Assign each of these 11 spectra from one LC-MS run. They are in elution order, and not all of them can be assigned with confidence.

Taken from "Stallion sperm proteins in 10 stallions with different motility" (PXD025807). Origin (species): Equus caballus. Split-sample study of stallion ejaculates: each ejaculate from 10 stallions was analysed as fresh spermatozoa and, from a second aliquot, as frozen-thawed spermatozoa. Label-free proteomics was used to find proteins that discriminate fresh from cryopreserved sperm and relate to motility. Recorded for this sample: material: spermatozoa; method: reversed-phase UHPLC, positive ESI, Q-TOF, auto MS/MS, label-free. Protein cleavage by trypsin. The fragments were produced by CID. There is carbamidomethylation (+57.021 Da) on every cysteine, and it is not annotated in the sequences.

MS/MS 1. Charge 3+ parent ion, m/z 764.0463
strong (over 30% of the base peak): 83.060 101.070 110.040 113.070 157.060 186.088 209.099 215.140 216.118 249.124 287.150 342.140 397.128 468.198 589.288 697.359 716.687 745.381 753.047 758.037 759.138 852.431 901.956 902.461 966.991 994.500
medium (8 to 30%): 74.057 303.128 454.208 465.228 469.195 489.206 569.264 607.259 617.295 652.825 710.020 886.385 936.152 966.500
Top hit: SGGTGQVNTALAGAATKGPGESGSSK
Est. probability: 0.60
Identified fragments:
y22 2+ 994.500
prec-H2O 3+ 758.037
y19 2+ 852.431
b5-H2O 342.140
imm. Q 101.070
y20 2+ 901.956
b7-H2O 569.264
y14 2+ 617.295
b4 303.128
y5 465.228
y15 2+ 652.825

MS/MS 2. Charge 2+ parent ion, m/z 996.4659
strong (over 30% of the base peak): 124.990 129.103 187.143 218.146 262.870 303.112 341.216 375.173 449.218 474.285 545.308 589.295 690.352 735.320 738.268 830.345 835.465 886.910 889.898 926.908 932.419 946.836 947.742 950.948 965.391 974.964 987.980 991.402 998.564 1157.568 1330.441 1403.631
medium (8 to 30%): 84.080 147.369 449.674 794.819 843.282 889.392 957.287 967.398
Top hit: TLKMDCSETHVQLACAK
Est. probability: 0.90
Molecular formula: C81H138N24O28S3
Explained intensity: 30%
Order taken from the database: T1-L2, K3-D5, C6-E8, T9-V11, Q12-L13, A14-C15, A16-K17
Identified fragments:
y4 449.218
b5 589.295
a2 187.143
y2 218.146
y15 2+ iso1 889.898
y6 690.352
internal VQL 341.216
b8 965.391
y12 1403.631
y15 2+ 889.392
imm. K-NH3 84.080

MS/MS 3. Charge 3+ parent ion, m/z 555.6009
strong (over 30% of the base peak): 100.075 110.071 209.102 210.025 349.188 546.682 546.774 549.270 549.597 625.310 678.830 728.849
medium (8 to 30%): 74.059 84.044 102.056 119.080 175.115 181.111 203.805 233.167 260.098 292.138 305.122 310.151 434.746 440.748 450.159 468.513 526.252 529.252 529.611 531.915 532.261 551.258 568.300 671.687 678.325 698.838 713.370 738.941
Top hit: AHTCLSDRLWYSR
Est. probability: 0.90
Molecular formula: C72H109N23O21S
Explained intensity: 35%
Order taken from the database: A1-H2, C4-L5, S6-D7, R8-R13
Identified fragments:
prec-H2O 3+ 549.597
y11 2+ 728.849
imm. H 110.071
b2 209.102
a2 181.111
y6 2+ 440.748
y10 2+ 678.325
imm. T 74.059
b5 2+ 292.138
b3 310.151

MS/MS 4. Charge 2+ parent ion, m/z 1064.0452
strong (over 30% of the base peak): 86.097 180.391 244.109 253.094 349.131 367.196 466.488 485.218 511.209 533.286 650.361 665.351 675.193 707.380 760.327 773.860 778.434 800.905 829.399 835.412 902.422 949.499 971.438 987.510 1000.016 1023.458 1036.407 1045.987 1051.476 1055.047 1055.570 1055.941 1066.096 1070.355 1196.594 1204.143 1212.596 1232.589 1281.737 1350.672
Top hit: AGPPRVPQTCWVAGWGFLK
Est. probability: 0.60
Identified fragments:
y6 707.380
prec-H2O 2+ 1055.047
b11-H2O 1232.589
y17 2+ 1000.016
y7 778.434
y5 650.361
imm. L/I 86.097

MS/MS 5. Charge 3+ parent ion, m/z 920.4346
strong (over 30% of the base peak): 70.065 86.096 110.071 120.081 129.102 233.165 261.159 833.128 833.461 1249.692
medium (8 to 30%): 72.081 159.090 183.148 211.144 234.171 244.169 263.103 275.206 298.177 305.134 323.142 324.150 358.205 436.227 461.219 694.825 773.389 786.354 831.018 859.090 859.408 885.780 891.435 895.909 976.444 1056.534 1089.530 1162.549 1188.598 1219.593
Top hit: GQHICGASLFDAQWVISAAHCFQR
Est. probability: 0.60
Identified fragments:
imm. L/I 86.096
imm. F 120.081
imm. H 110.071
imm. W 159.090
b14 2+ 786.354
b4 436.227
b3 323.142
y8 976.444
y20 2+ 1162.549
imm. V 72.081
y10 1188.598
b3-H2O 305.134
y9 1089.530

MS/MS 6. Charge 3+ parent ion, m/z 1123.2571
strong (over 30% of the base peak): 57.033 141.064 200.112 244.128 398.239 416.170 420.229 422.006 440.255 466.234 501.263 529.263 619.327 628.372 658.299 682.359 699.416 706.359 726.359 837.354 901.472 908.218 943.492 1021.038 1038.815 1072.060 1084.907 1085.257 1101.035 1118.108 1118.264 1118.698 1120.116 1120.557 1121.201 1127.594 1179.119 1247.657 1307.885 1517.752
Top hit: DKGDLELEIIVLNDRVTDLVNQQQTLEEK
Est. probability: 0.60
Identified fragments:
b2 244.128
b4 416.170
y18 2+ 1072.060
y4-NH3 501.263
b5 529.263
y5 619.327
b6 658.299
y28 3+ 1084.907

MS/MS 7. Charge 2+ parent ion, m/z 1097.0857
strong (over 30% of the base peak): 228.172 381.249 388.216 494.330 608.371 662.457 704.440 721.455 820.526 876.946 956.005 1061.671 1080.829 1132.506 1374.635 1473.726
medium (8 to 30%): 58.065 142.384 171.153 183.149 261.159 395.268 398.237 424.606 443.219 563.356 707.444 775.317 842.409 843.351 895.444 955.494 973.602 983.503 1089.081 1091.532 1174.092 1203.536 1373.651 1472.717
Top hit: LGLPINIVGLAPLCENMPSGK
Est. probability: 0.90
Molecular formula: C97H165N25O28S2
Explained intensity: 49%
Order taken from the database: L1-L3, G9-L10, P12-M17, P18-K21
Identified fragments:
y10 1132.506
y4 388.216
b7 721.455
b4 381.249
b6 608.371
b11 1061.671
b8 820.526
y18 2+ iso1 956.005
b7-NH3 704.440
b5 494.330
y11 1203.536
y13 1373.651
y18 2+ 955.494
b10-NH3 973.602
y14 1472.717

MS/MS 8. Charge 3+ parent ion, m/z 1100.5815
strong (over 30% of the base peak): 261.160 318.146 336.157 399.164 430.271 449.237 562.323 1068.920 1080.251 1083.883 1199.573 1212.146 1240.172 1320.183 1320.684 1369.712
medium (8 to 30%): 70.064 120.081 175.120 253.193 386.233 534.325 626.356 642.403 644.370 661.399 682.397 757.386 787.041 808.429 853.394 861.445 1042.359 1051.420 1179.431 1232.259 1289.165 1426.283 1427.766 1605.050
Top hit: STFILVCGPLALIQTAAHPNLETLGYTKDR
Est. probability: 0.60
Identified fragments:
y24 2+ iso1 1320.684
b4 449.237
b3 336.157
b3-H2O 318.146
y23 2+ 1240.172
b5 562.323
y25 2+ 1369.712
y24 2+ 1320.183
imm. F 120.081
imm. P 70.064
y26 2+ 1426.283
b6 661.399
y1 175.120

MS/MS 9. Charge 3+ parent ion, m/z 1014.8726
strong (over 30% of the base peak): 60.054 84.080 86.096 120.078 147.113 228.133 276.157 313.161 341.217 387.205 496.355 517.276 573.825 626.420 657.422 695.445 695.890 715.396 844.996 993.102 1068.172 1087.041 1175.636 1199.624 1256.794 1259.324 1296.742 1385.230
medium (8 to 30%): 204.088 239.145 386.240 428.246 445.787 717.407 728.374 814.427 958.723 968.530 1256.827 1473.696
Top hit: RLLIQAPPGEFLNAFDDLCLLVRDEK
Est. probability: 0.60
Identified fragments:
imm. L/I 86.096
y1 147.113
b6 695.445
y2 276.157
b4 496.355
imm. K-NH3 84.080
internal LCL 387.205
imm. F 120.078
y7-NH3 2+ 428.246

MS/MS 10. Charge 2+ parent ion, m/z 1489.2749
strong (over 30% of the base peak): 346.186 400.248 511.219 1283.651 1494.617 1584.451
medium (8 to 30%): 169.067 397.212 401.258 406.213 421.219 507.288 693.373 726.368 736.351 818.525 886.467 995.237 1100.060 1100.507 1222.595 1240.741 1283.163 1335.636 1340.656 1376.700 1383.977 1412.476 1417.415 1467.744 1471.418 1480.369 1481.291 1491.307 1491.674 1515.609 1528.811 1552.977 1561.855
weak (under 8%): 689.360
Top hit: LLADPTGAFGKETDLLLDDSLVSLFGNR
Est. probability: 0.90
Molecular formula: C133H213N33O44
Explained intensity: 27%
Order taken from the database: L1-A3, P5-F9, G10-D14, D18-V22, S23-F25, G26-R28
Identified fragments:
b13-H2O 1283.651
y3 346.186
y25 2+ 1340.656
y6 693.373
y14 1561.855
b9 886.467
y11 1222.595
y24 2+ 1283.163

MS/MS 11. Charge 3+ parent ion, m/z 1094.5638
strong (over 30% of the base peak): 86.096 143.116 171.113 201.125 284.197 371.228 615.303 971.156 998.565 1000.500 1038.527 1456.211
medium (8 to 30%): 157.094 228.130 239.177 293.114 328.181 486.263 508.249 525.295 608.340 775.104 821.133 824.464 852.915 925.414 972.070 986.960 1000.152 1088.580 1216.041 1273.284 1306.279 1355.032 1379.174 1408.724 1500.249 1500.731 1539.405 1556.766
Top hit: AVISPGGECSVDDLSFYINRLASLVIQMAR
Est. probability: 0.60
Identified fragments:
b3 284.197
y26 2+ 1456.211
b4 371.228
b2 171.113
a2 143.116
imm. L/I 86.096
y14 2+ 824.464
y27 3+ 1000.152
y24 2+ 1379.174
b6 525.295
y9-NH3 2+ 486.263